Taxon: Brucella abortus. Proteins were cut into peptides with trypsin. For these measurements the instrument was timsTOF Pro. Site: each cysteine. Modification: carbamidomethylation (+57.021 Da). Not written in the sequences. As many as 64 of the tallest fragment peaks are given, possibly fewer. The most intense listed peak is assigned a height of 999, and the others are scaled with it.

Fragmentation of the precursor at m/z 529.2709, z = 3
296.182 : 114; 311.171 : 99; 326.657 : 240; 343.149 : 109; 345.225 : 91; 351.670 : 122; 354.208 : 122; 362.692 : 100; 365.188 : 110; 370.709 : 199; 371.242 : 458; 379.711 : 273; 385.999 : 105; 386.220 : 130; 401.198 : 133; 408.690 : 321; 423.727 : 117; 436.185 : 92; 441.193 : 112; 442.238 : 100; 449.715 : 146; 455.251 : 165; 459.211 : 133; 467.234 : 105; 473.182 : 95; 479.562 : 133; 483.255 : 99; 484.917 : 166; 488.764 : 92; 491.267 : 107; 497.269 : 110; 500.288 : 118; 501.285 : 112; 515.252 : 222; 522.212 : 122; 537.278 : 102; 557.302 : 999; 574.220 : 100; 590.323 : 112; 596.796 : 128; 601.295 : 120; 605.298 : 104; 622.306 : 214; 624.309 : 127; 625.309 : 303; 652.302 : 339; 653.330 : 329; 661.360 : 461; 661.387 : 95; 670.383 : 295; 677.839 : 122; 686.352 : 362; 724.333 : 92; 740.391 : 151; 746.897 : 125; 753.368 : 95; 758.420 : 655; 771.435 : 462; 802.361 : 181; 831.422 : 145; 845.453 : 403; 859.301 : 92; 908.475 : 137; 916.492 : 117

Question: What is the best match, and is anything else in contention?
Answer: DVKGDHYTLGEPVR, probability 0.99

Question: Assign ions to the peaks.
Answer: 557.30: y5, 771.44: y7, 371.24: y3, 686.35: y12++, 652.30: b6, 670.38: y6, 326.66: b6++, 515.25: b5, 622.31: y11++, 386.22: y7++, 624.31: a6, 354.21: y3-NH3, 677.84: y12-NH3++, 500.29: y4, 916.49: y8-H2O, 483.26: y4-NH3

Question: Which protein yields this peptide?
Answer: Glutathione synthetase (gshB, Q57AD1), residues 62 to 75.

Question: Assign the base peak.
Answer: The ion observed at m/z 557.302 is y5. It represents the last 5 residues (GEPVR), charge 1+.